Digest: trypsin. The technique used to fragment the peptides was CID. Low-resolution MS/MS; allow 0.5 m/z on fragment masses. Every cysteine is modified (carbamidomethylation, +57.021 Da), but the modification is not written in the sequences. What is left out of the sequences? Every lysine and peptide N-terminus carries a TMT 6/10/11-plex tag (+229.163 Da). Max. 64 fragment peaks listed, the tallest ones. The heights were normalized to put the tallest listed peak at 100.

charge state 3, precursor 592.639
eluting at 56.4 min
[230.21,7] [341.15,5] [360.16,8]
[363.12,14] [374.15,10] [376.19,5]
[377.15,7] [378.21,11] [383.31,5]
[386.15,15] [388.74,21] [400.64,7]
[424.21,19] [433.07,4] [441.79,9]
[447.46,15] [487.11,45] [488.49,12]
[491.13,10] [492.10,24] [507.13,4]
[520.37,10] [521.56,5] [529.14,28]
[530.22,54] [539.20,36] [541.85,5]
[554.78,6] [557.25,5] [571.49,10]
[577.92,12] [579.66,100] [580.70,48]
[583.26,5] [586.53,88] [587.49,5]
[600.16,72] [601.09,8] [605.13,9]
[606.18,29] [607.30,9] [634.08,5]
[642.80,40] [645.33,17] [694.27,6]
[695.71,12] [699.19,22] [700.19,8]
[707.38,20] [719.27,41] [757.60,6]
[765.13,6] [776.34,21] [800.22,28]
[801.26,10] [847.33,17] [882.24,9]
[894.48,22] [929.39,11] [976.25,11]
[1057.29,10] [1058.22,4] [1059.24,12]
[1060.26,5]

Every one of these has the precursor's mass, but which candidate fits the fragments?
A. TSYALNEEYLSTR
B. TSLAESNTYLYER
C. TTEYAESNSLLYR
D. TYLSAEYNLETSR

Option D.

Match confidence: 99%
Interpreted peaks: 360.16 [y6++], 363.12 [y3], 441.79 [y7++], 492.10 [y4], 520.37 [b7-H2O++], 529.14 [b7++], 541.85 [y9++], 605.13 [y5], 642.80 [b9++], 694.27 [b4], 707.38 [b10++], 719.27 [y6], 882.24 [y7], 894.48 [b6], 1057.29 [b7], 1058.22 [b7 M+1]